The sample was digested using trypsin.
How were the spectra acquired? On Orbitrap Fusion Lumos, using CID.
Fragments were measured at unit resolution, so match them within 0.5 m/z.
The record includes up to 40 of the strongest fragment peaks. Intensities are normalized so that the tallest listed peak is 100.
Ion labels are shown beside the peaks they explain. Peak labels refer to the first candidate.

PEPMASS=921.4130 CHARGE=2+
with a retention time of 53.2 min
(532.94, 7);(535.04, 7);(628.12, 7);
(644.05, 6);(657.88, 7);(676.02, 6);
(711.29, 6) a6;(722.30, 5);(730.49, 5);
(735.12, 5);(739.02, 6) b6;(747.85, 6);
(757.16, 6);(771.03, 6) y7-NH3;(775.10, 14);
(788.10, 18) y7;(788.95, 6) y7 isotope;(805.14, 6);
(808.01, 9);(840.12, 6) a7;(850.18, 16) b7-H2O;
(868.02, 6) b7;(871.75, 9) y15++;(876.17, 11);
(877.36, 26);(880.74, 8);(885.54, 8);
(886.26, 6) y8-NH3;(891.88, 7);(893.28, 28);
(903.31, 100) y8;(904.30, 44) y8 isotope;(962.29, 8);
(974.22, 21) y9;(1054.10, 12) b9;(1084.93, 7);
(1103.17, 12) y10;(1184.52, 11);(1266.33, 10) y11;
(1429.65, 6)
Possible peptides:
1. VPTDYYEAN[+0.9840]GLNVDDR (0.85)
2. another sequence or form (0.15)
Error: -0.0 ppm | Matched intensity: 57% | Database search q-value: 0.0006